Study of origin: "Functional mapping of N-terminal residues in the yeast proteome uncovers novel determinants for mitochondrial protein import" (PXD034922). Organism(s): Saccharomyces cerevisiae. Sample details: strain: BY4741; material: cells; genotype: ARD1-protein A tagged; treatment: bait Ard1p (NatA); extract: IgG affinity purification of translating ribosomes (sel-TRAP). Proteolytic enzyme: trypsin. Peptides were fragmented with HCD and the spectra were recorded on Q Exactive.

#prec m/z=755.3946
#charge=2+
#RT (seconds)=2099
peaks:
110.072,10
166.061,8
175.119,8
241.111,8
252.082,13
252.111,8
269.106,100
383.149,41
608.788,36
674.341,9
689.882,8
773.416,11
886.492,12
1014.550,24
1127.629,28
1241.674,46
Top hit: MHNIQLVQEIER (99%)
Modified residues: none
Chemical formula: C64H108N20O20S
Calculated mass: 1508.7769 Da
Precursor mass error: -1.5 ppm
Protein: GTP cyclohydrolase 1 (FOL2, P51601)
Position in protein: 1-12
Precursor neutral mass: 1508.775 Da
Peak labels: b2 at 269.106 | y10 at 1241.674 | b3 at 383.149 | y9 at 1127.629 | y8 at 1014.550 | y7 at 886.492 | y6 at 773.416 | immonium H at 110.072 | y5 at 674.341 | y11++ at 689.882 | y1 at 175.119 | a2 at 241.111